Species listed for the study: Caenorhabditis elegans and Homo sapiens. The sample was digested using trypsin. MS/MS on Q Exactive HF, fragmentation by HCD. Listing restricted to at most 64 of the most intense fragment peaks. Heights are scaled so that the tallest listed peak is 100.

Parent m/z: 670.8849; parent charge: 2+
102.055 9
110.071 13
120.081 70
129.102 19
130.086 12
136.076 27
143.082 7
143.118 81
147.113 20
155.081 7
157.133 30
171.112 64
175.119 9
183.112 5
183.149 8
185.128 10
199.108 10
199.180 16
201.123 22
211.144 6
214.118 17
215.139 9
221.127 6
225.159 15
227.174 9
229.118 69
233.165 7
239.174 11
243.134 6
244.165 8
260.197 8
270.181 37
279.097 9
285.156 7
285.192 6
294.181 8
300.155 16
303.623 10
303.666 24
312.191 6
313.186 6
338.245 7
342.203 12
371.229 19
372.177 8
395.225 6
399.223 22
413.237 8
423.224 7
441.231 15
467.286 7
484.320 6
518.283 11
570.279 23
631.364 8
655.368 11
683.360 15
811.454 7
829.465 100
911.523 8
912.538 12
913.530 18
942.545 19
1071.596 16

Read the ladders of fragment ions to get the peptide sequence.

The precursor appears at m/z 670.8849 with charge 2+; its neutral mass is 1339.755 Da.

For the y series, read from the C-terminus and start from water plus a proton (19.018):
y1 147.113: +128.095 = K
y2 260.197: +113.084 = L/I
y4 518.283: +258.086 = possibly E + E
y5 631.364: +113.081 = L/I
y7 829.465: +198.101 = possibly P + T
y8 942.545: +113.080 = L/I
y9 1071.596: +129.051 = E
MH+ exceeds the last y ion by 269.17, corresponding to possibly L/I + R

b series | from N-terminus | start H+ (1.007):
b2 171.112: +170.105 = possibly A + V, or G + L/I
b3 270.181: +99.069 = V
b4 399.223: +129.042 = E

Putting the steps together: {170.105}VEL{198.101}L{258.086}LK. This is not a full sequence. Read L as L or I.

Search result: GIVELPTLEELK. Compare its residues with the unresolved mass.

170.105: GI, 170.106 by calculation
198.101: PT, 198.100 by calculation
258.086: EE, 258.085 by calculation
Total: 1339.760 Da calculated, 1339.755 Da from the precursor.

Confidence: 0.99
Peak annotations: 102.055 Imm-E | 129.102 y(1)-H2O | 130.086 y(1)-NH3 | 143.118 a(2) | 147.113 y(1) | 171.112 b(2) | 260.197 y(2) | 270.181 b(3) | 294.181 internal LPT-H2O | 312.191 internal LPT | 342.203 internal IVE | 371.229 y(3)-H2O | 372.177 internal LEE | 399.223 b(4) | 441.231 internal ELPT | 518.283 y(4) | 570.279 internal PTLEE | 631.364 y(5) | 683.360 internal PTLEEL | 811.454 y(7)-H2O | 829.465 y(7) | 942.545 y(8) | 1071.596 y(9)